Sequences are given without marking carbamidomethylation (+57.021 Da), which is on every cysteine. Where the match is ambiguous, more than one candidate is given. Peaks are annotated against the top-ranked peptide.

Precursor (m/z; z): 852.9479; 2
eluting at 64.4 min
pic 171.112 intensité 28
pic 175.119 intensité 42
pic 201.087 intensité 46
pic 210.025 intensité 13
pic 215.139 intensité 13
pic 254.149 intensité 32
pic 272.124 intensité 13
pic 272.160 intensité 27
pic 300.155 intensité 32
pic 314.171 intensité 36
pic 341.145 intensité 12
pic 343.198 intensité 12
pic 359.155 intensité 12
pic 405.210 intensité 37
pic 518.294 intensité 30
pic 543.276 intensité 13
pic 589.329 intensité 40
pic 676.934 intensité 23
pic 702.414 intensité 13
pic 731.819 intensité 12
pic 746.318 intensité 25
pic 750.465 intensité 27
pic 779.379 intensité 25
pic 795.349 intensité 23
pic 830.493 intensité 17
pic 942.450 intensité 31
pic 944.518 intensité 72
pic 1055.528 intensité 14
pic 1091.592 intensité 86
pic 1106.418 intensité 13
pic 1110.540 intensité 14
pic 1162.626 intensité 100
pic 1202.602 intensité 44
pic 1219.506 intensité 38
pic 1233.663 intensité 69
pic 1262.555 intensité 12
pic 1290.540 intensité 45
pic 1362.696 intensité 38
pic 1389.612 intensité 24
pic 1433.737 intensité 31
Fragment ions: 175.119: y1; 201.087: internal AE; 215.139: internal LT; 254.149: b3-H2O; 272.124: internal AAE; 272.160: b3; 343.198: b4; 359.155: internal SAAE; 405.210: y3; 518.294: y4; 543.276: b6; 589.329: y5; 702.414: y6; 944.518: y8; 1091.592: y9; 1162.626: y10; 1233.663: y11; 1362.696: y12; 1433.737: y13
Potential peptides:
1) LSAAEAAFNQLALTER 99%
Mods: none; Formula: C74H121N21O25; Monoisotopic mass: 1703.8842 Da; Mass error: -1.8 ppm; Share of listed intensity explained: 59%; Bonds covered: 11 of 15; Source protein: Protein FLAP1 homolog A (flpA, P74433); Species: Synechocystis sp.; Stretches of unproven order: L1-A3, N9-Q10, T14-E15

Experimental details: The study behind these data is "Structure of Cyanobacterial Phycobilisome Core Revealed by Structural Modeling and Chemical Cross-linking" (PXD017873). The biological material was derived from Synechocystis sp. PCC 6803 substr. GT-S. Sample conditions: treatment: BS3 chemical cross-linking. Digestion of the proteins employed trypsin. Spectrometer: Q Exactive HF.